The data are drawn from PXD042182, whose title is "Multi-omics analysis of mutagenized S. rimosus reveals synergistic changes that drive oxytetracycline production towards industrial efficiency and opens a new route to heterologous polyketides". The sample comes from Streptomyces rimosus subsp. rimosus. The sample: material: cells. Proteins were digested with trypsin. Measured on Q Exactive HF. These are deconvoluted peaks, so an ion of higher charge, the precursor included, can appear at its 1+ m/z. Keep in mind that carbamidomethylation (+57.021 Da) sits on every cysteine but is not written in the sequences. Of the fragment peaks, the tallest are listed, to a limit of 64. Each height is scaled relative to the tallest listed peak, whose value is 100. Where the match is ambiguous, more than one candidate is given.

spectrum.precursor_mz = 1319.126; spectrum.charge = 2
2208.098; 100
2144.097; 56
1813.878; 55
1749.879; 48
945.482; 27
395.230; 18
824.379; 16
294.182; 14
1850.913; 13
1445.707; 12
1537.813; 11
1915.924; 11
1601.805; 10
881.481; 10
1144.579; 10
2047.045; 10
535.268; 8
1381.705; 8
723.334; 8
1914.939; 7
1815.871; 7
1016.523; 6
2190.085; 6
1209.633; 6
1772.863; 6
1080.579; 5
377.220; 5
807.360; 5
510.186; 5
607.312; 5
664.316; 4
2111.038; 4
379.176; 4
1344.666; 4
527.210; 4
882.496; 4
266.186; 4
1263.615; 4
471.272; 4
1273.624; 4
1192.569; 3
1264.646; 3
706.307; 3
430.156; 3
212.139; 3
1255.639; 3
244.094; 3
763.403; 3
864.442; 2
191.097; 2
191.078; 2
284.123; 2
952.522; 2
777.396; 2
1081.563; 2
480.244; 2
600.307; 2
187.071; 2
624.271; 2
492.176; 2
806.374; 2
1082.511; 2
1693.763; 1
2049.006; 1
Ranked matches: {"ADENPPVTPDGVTAEGAAPAIEGVGM[+15.9949]R": "high"}
Modifications: oxidation on M26
Molecular formula: C110H177N31O42S
Monoisotopic mass: 2636.2388 Da
Cleavages seen: 17 of 26
Neutral mass: 2636.237 Da
Residues whose order the peaks leave open: A1-D2, E3-N4, P9-D10, G11-V12, G16-A17, P19-A20, G23-V24, G25-R27
Fragment ions: b2 187.071; internal-EN 244.094; internal-PPV 294.182; y3 379.176; internal-PPVT 395.230; b4 430.156; y5-CH4SO 471.272; b5-NH3 510.186; b5 527.210; y5 535.268; internal-PPVTPD 607.312; b6 624.271; y6 664.316; b7-NH3 706.307; b7 723.334; y7 777.396; b8-H2O 806.374; b8-NH3 807.360; b8 824.379; y9-CH4SO 881.481; y9 945.482; y10-CH4SO 952.522; y10 1016.523; y12-CH4SO 1080.579; y12 1144.579; b12 1192.569; y13-CH4SO 1209.633; y13 1273.624; y14 1344.666; y15-CH4SO 1381.705; y15 1445.707; y17 1601.805; y19-CH4SO 1749.879; y19 1813.878; y20 1914.939; y22-CH4SO 2047.045; y22 2111.038; y23-CH4SO 2144.097; y23-H2O 2190.085; y23 2208.098